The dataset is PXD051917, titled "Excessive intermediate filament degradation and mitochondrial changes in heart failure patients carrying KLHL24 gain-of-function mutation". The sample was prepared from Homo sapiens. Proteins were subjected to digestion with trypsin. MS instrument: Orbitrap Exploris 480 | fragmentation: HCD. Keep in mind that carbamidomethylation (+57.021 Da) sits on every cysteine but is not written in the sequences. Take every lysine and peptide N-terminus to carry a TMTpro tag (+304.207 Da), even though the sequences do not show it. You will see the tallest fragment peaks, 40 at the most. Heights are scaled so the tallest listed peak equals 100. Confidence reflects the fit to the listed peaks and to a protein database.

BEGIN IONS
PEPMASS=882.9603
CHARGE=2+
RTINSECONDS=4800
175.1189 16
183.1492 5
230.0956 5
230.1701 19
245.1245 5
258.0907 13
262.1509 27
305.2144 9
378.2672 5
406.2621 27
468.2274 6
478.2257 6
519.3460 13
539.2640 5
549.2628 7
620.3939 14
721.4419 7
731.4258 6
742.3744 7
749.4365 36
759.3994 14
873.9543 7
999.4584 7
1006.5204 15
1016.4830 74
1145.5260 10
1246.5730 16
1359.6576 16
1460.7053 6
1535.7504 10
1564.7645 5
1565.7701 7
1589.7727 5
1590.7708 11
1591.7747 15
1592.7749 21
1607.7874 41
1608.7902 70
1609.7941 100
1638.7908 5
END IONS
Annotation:
175.1189,y1+
262.1509,y2+
478.2257,y4+
549.2628,y5+
759.3994,y7+
1016.4830,y9+
1145.5260,y10+
1246.5730,y11+
1359.6576,y12+
406.2621,b1+
519.3460,b2+
620.3939,b3+
749.4365,b4+
1006.5204,b6+
245.1245,y2-NH3+
742.3744,y7-NH3+
999.4584,y9-NH3+
731.4258,b4-H2O+
378.2672,a1+
721.4419,a4+
873.9543,precursor-H2O++
230.0956,internal PC-CO
258.0907,internal PC
468.2274,internal PCPL
539.2640,internal PCPLA
305.2144,cleaved tag
Rank 1: TLTEPCPLASESR
How sure: 99%
Also possible: nothing close
Modifications: only the fixed ones | Formula: C68[13C]7H126N18[15N]2O26S | Calculated mass: 1763.9048 Da | Share of listed intensity explained: 54% | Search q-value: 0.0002 | Source protein: GPI-anchor transamidase component PIGT (PIGT, Q969N2) | Residues: 267-279 | Neutral mass: 1763.906 Da | Residues the ladder does not order: P5-C6, P7-L8, S10-E11